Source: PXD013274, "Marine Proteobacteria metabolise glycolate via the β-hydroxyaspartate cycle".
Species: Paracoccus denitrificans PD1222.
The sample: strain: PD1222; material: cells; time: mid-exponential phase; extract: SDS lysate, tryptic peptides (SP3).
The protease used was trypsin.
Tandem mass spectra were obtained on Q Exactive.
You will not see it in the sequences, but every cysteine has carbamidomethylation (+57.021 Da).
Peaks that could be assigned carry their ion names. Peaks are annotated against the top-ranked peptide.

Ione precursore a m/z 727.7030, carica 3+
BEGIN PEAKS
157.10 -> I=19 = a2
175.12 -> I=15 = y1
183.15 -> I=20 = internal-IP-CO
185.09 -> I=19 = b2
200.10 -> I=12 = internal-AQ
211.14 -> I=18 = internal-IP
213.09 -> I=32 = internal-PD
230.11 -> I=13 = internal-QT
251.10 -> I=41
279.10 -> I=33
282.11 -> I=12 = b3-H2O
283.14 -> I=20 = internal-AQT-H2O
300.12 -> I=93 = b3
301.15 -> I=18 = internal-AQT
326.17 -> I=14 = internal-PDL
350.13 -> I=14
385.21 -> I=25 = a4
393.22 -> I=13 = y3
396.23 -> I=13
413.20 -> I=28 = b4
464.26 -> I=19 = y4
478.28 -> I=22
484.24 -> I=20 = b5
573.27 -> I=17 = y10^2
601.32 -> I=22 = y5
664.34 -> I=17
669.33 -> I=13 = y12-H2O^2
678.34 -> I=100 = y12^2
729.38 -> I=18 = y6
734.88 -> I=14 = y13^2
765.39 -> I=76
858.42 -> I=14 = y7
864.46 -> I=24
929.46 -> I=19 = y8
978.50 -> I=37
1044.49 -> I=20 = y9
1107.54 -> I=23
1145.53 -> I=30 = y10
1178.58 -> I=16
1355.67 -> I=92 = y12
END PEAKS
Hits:
* SPDLAQTIPLTDAEQHAAFR [99%]
Modified residues: none
Theoretical neutral mass: 2180.0862 Da
Mass error: +0.4 ppm
Backbone bonds with an ion: 15 of 19
From protein: Sulfotransferase domain-containing protein (Pden_5028, A1BC44)
Taxon: Paracoccus denitrificans
Measured neutral mass: 2180.087 Da
Order not fixed by the main ion series: S1-P2, Q6-T7, P9-L10, A18-F19